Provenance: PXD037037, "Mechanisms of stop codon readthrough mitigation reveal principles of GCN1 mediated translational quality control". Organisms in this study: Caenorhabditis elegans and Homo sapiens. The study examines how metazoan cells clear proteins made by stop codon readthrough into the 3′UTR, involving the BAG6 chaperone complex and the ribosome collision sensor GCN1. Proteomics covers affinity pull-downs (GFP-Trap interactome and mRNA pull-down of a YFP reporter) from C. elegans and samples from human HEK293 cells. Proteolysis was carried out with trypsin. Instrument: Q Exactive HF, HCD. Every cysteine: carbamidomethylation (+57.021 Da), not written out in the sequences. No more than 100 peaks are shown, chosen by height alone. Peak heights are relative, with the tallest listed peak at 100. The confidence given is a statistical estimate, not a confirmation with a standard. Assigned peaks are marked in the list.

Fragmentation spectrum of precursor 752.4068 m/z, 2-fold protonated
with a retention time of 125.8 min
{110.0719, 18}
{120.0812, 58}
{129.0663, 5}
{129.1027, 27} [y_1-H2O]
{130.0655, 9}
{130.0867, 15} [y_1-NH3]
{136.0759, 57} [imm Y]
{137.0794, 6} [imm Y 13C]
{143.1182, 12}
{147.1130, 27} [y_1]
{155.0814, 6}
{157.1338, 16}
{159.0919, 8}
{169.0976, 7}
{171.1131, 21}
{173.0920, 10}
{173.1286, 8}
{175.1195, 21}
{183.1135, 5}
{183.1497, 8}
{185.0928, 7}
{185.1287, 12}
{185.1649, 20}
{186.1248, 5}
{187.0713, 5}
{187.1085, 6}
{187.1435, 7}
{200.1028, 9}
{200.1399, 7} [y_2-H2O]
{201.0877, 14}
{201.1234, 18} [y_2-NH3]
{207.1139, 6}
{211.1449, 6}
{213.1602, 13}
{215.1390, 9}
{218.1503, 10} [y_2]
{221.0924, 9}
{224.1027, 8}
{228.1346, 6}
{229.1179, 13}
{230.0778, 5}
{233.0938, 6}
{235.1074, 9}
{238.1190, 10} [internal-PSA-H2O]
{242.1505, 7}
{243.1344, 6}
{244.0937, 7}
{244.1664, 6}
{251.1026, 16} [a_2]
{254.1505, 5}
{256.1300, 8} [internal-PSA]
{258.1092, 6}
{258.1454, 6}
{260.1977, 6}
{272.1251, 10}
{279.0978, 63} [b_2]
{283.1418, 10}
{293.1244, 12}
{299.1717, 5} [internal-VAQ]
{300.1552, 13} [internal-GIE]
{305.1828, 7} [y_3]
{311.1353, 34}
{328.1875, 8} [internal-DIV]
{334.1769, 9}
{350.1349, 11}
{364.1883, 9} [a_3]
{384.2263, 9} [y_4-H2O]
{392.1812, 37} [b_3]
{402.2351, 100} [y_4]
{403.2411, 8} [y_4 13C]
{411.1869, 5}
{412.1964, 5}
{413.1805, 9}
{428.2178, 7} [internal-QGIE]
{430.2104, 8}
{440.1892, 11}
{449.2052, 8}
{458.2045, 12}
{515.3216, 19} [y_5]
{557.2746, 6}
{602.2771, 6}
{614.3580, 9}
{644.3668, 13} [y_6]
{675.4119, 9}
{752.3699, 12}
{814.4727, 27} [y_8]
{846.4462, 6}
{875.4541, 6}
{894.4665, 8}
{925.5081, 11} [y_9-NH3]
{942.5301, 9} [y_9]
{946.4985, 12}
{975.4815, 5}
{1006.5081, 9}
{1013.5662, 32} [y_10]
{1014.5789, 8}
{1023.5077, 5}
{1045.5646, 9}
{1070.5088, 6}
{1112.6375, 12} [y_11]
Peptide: YDIVAQGIELPSAK [high, 99%]
Elemental formula: C68H110N16O22 | Monoisotopic mass: 1502.7981 Da | Bond coverage: 11 of 13 | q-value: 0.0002 | Organism: Caenorhabditis elegans